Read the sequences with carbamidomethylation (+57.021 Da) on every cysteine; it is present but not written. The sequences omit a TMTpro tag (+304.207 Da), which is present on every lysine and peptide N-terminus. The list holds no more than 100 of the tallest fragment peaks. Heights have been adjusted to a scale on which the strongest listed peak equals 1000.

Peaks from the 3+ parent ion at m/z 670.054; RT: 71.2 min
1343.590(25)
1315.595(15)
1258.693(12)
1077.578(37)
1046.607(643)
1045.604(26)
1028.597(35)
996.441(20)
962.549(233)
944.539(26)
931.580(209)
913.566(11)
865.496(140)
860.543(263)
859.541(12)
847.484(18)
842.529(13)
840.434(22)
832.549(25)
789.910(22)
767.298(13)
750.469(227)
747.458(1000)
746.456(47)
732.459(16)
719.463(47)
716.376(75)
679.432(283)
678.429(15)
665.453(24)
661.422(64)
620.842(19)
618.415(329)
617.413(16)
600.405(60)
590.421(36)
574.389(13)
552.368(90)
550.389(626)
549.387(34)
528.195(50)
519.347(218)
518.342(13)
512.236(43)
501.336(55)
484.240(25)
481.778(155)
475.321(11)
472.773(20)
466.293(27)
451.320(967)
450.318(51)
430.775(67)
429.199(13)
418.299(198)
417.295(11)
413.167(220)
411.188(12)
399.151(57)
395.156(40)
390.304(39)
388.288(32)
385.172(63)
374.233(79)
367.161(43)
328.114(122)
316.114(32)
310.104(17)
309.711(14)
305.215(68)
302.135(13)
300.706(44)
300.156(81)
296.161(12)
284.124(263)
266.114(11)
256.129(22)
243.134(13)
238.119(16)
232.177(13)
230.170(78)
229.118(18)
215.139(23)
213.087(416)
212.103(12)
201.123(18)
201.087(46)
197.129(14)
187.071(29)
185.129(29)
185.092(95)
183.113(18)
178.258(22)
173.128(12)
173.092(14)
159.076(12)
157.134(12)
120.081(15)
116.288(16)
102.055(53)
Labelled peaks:
y1: 451.320
y2: 550.389
y3: 679.432
y4: 750.469
y5: 865.496
y6: 962.549
y6++: 481.778
y7: 1077.578
b1: 418.299
b2: 519.347
b3: 618.415
b4: 747.458
b5: 860.543
b6: 931.580
b7: 1046.607
b9: 1258.693
y3-H2O: 661.422
y4-H2O: 732.459
y5-H2O: 847.484
y6-H2O: 944.539
y6-H2O++: 472.773
b2-H2O: 501.336
b3-H2O: 600.405
b5-H2O: 842.529
b6-H2O: 913.566
b7-H2O: 1028.597
a1: 390.304
a3: 590.421
a4: 719.463
a5: 832.549
internal-LA-CO: 157.134
internal-AD-CO: 159.076
internal-AE-CO: 173.092
internal-TV-CO: 173.128
internal-TV-H2O: 183.113
internal-DP-CO: 185.092
internal-LA: 185.129
internal-AD: 187.071
internal-AE: 201.087
internal-TV: 201.123
internal-DP: 213.087
internal-EL-CO: 215.139
internal-VE: 229.118
internal-EL: 243.134
internal-ADP: 284.124
internal-LAD: 300.156
internal-DAE: 316.114
internal-DPD: 328.114
internal-ADPD: 399.151
internal-PDAE: 413.167
internal-ELAD: 429.199
internal-PDAEV: 512.236
Imm-E: 102.055
intact tag: 305.215
Assignment: LTVELADPDAEVK, secure
Calculated mass: 2007.1385 Da | Matched intensity: 85% | Backbone bonds with an ion: 12 of 12 | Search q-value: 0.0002 | Precursor neutral mass: 2007.140 Da | Order not fixed by the main ion series: none

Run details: The sample was sourced from Mus musculus. Proteins were digested with trypsin. Acquired on Orbitrap Fusion Lumos with HCD.